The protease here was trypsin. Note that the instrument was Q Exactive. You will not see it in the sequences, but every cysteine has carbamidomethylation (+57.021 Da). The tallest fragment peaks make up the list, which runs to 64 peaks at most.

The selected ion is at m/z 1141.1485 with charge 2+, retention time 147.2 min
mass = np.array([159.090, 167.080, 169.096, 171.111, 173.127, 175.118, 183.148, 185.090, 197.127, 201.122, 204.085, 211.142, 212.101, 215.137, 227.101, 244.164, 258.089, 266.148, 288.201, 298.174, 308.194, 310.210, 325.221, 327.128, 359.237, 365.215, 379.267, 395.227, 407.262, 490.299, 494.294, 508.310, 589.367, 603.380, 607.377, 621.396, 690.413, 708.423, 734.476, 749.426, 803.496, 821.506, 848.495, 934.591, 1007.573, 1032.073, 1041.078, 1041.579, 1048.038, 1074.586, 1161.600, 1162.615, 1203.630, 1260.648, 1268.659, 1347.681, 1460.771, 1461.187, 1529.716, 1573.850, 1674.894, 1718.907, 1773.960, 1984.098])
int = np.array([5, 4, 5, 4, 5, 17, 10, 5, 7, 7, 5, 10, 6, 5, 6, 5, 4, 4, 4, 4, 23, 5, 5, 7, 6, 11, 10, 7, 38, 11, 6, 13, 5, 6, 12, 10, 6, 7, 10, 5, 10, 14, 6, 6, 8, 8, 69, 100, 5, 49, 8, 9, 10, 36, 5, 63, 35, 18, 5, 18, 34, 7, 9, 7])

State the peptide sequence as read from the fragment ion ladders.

Taking the precursor at m/z 1141.1485 with its charge of 2+, we get a neutral mass of 2280.282 Da.

y ions read from the C-terminal end; the starting point is water plus a proton (19.018):
y1 175.118: +156.100 = R
y2 288.201: +113.083 = L/I
y3 359.237: +71.036 = A
y? 749.426: +390.189 = a stretch of undetermined residues
y? 848.495: +99.069 = V
y? 1074.586: +226.091 = tentatively E + P, order unknown
y? 1203.630: +129.044 = E
y? 1260.648: +57.018 = G
y? 1347.681: +87.033 = S
y? 1460.771: +113.090 = L/I
y? 1573.850: +113.079 = L/I
y? 1674.894: +101.044 = T
y? 1773.960: +99.066 = V
y? 1984.098: +210.138 = tentatively L/I + P, order unknown
The last y ion falls 297.19 short of MH+, which corresponds to a stretch of undetermined residues

b series, N-terminal residue first, counted from a proton (1.007):
b2 201.122: +200.115 = tentatively L/I + S, or T + V, order unknown
b3 298.174: +97.052 = P
b4 395.227: +97.053 = P
b5 508.310: +113.083 = L/I
b6 607.377: +99.067 = V
b7 708.423: +101.046 = T
b8 821.506: +113.083 = L/I
b9 934.591: +113.085 = L/I

From these steps alone: [200.115 Da]PPLVTLLSGE[226.091 Da]V[390.189 Da]ALR. Each L may be isoleucine.

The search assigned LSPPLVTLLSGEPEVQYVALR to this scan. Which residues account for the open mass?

The gap of 200.115 is LS, calculated 200.116.
The gap of 226.091 is PE, calculated 226.095.
The gap of 390.189 is QYV, calculated 390.190.
The peptide's calculated mass is 2280.273 Da.

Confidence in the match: almost certain, 99%
Explained peaks: [(1041.579, "y19^2 13C"), (1041.078, "y19^2"), (1347.681, "y12"), (1074.586, "y9"), (407.262, "internal PPLV"), (1260.648, "y11"), (1460.771, "y13"), (1674.894, "y15"), (308.194, "internal PPL"), (1573.850, "y14"), (175.118, "y1"), (821.506, "b8"), (508.310, "b5"), (607.377, "b6"), (490.299, "b5-H2O"), (211.142, "internal PL"), (621.396, "internal PPLVTL"), (183.148, "internal PL-CO"), (1203.630, "y10"), (803.496, "b8-H2O"), (1773.960, "y16"), (1032.073, "y19-H2O^2"), (1984.098, "y18"), (708.423, "b7"), (395.227, "b4"), (197.127, "internal TL-H2O"), (201.122, "b2"), (359.237, "y3"), (690.413, "b7-H2O"), (934.591, "b9"), (227.101, "internal EP"), (848.495, "y7"), (185.090, "internal SP"), (749.426, "y6"), (589.367, "b6-H2O"), (173.127, "a2"), (215.137, "internal TL"), (310.210, "internal PLV"), (298.174, "b3"), (167.080, "internal SP-H2O"), (171.111, "internal VA"), (288.201, "y2")]